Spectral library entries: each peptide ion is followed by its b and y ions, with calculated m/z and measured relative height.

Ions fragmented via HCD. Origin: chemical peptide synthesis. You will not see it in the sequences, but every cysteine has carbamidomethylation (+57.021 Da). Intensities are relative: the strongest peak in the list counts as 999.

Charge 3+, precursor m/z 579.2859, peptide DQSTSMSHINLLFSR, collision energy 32
175.119 94 y(1)
244.093 561 b(2)
262.151 82 y(2)
331.125 62 b(3)
409.219 293 y(3)
500.290 270 y(8)++
522.303 233 y(4)
543.806 283 y(9)++
609.327 182 y(10)++
635.388 139 y(5)
652.843 464 y(11)++
703.366 374 y(12)++
746.882 999 y(13)++
749.430 613 y(6)
862.515 392 y(7)
999.573 167 y(8)
1086.605 207 y(9)
1217.646 32 y(10)
1304.678 43 y(11)

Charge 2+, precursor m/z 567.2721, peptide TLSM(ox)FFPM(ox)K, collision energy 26
147.113 75 y(1)
215.139 399 b(2)
294.148 34 y(2)
302.171 56 b(3)
391.201 521 y(3)
416.690 33 y(6)++
449.206 25 b(4)
460.206 370 y(7)++
516.748 58 y(8)++
538.269 181 y(4)
596.275 35 b(5)
685.338 262 y(5)
743.343 45 b(6)
832.373 112 y(6)
919.405 999 y(7)
987.431 18 b(8)
1032.489 9 y(8)

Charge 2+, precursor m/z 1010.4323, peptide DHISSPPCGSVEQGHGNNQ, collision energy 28
253.093 999 b(2)
366.177 827 b(3)
432.184 47 y(4)
453.209 296 b(4)
540.241 377 b(5)
569.243 100 y(5)
626.264 157 y(6)
740.815 323 y(14)++
754.323 62 y(7)
794.844 54 b(15)++
823.355 32 b(16)++
880.376 113 b(17)++
883.365 96 y(8)
884.389 77 y(17)++
937.398 140 b(18)++
952.919 71 y(18)++
982.434 69 y(9)
1126.487 89 y(11)
1137.499 48 b(11)
1266.542 51 b(12)
1383.571 118 y(13)
1394.600 61 b(13)
1480.623 399 y(14)
1654.687 34 y(16)

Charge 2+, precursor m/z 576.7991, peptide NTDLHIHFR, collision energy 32
175.119 308 y(1)
216.098 540 b(2)
322.187 333 y(2)
331.125 292 b(3)
355.198 381 y(5)++
411.740 421 y(6)++
444.209 111 b(4)
459.246 915 y(3)
469.254 378 y(7)++
519.778 433 y(8)++
572.330 976 y(4)
581.268 363 b(5)
694.352 166 b(6)
709.389 999 y(5)
822.473 411 y(6)
831.411 54 b(7)
937.500 633 y(7)
978.479 34 b(8)

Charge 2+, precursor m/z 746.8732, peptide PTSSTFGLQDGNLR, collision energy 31
175.119 235 y(1)
199.108 447 b(2)
286.140 293 b(3)
288.203 47 y(2)
373.172 253 b(4)
459.267 508 y(4)
474.219 112 b(5)
574.294 255 y(5)
621.288 80 b(6)
698.347 60 y(13)++
702.353 425 y(6)
815.437 199 y(7)
872.458 999 y(8)
1019.527 646 y(9)
1120.575 364 y(10)
1207.607 233 y(11)
1294.639 551 y(12)
1395.686 244 y(13)

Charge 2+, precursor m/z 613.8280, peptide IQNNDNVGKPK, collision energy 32
147.113 63 y(1)
242.150 438 b(2)
244.166 761 y(2)
356.193 51 b(3)
372.261 72 y(3)
429.282 215 y(4)
493.257 91 y(9)++
528.350 58 y(5)
557.286 132 y(10)++
585.263 32 b(5)
642.393 139 y(6)
757.420 115 y(7)
798.374 55 b(7)
871.463 178 y(8)
983.490 30 b(9)
985.506 999 y(9)
1113.565 53 y(10)

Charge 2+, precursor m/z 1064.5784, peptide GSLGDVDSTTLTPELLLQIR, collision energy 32
175.119 87 y(1)
258.145 27 b(3)
288.203 58 y(2)
315.166 22 b(4)
416.262 84 y(3)
430.193 108 b(5)
529.262 66 b(6)
529.346 85 y(4)
642.430 93 y(5)
644.289 52 b(7)
755.514 91 y(6)
981.609 999 y(8)
1082.657 590 y(9)
1195.741 304 y(10)
1296.789 354 y(11)
1397.836 198 y(12)
1484.868 240 y(13)
1599.895 321 y(14)
1698.964 48 y(15)

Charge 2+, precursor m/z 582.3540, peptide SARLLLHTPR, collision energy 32
159.076 219 b(2)
175.119 884 y(1)
272.172 767 y(2)
315.178 721 b(3)
373.219 490 y(3)
396.248 186 b(7)++
425.269 212 y(7)++
428.262 147 b(4)
446.772 220 b(8)++
495.298 235 b(9)++
503.319 148 y(8)++
510.278 572 y(4)
541.346 116 b(5)
623.362 636 y(5)
654.430 380 b(6)
736.446 538 y(6)
791.489 522 b(7)
849.531 999 y(7)
892.536 712 b(8)
989.589 123 b(9)

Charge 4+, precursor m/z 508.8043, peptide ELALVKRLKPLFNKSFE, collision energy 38
148.060 999 y(1)
295.129 367 y(2)
382.161 51 y(3)
491.256 342 y(8)++
502.965 106 y(12)+++
510.256 287 y(4)
535.987 350 y(13)+++
573.682 478 y(14)+++
597.361 647 y(15)+++
624.299 400 y(5)
689.896 70 y(11)++
753.943 204 y(12)++
761.977 113 b(13)++
771.367 425 y(6)
803.477 265 y(13)++
860.019 70 y(14)++
884.451 162 y(7)
981.504 228 y(8)

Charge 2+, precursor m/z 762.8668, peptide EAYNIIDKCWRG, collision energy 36
201.087 265 b(2)
232.140 55 y(2)
364.150 117 b(3)
411.190 29 y(6)++
418.220 107 y(3)
467.732 50 y(7)++
478.193 138 b(4)
524.274 42 y(8)++
578.250 250 y(4)
581.295 36 y(9)++
591.277 51 b(5)
662.827 56 y(10)++
706.345 855 y(5)
821.372 671 y(6)
934.456 999 y(7)
1047.540 345 y(8)
1161.583 362 y(9)
1324.647 89 y(10)

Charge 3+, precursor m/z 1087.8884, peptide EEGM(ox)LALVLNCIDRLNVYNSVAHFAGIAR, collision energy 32
175.119 259 y(1)
246.156 53 y(2)
259.092 105 b(2)
316.114 243 b(3)
386.217 161 y(7)++
416.262 79 y(4)
421.735 98 y(8)++
463.149 316 b(4)
487.299 213 y(5)
514.785 35 y(10)++
571.807 57 y(11)++
576.233 120 b(5)
634.367 280 y(6)
647.271 250 b(6)
653.339 90 y(12)++
702.873 52 y(13)++
759.894 36 y(14)++
760.355 176 b(7)
771.426 342 y(7)
842.463 438 y(8)
859.423 117 b(8)
872.442 44 b(15)++
894.487 429 y(16)++
941.532 115 y(9)
952.000 84 y(17)++
972.507 51 b(9)
1008.542 52 y(18)++
1028.564 193 y(10)
1088.558 999 y(19)++
1142.607 242 y(11)
1145.579 387 y(20)++
1202.121 868 y(21)++
1251.655 687 y(22)++
1305.670 286 y(12)
1308.197 491 y(23)++
1343.716 422 y(24)++
1400.258 156 y(25)++
1404.738 47 y(13)
1518.781 66 y(14)

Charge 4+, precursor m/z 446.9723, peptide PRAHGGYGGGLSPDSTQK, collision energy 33
138.089 5 y(2)++
147.113 57 y(1)
231.632 17 b(4)++
254.161 20 b(2)
260.143 22 b(5)++
275.171 45 y(2)
288.654 68 b(6)++
325.198 6 b(3)
338.169 444 y(6)++
370.185 59 b(7)++
370.853 61 b(12)+++
376.219 40 y(3)
381.685 49 y(7)++
398.696 106 b(8)++
427.207 269 b(9)++
455.718 999 b(10)++
462.257 68 b(4)
463.251 192 y(4)
512.260 129 b(11)++
519.279 24 b(5)
555.776 42 b(12)++
563.276 8 y(17)+++
576.300 66 b(6)
578.278 210 y(5)
675.331 379 y(6)
739.363 20 b(7)
762.363 51 y(7)
796.385 15 b(8)
853.406 14 b(9)
910.428 200 b(10)

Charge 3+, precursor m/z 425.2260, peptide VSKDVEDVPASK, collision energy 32
147.113 80 y(1)
187.108 97 b(2)
201.621 259 y(4)++
234.145 363 y(2)
251.155 37 y(5)++
305.182 189 y(3)
315.203 22 b(3)
329.674 3 b(6)++
387.187 32 b(7)++
402.235 999 y(4)
422.724 6 y(8)++
430.230 133 b(4)
501.303 124 y(5)
529.298 69 b(5)
544.285 38 y(10)++
587.801 60 y(11)++
616.330 95 y(6)
658.341 48 b(6)
745.373 86 y(7)
773.368 267 b(7)
844.441 52 y(8)
872.436 4 b(8)
959.468 96 y(9)

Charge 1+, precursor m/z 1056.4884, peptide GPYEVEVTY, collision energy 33
155.081 510 b(2)
182.081 39 y(1)
283.129 186 y(2)
318.145 724 b(3)
447.187 999 b(4)
546.256 357 b(5)
675.298 352 b(6)
774.367 44 b(7)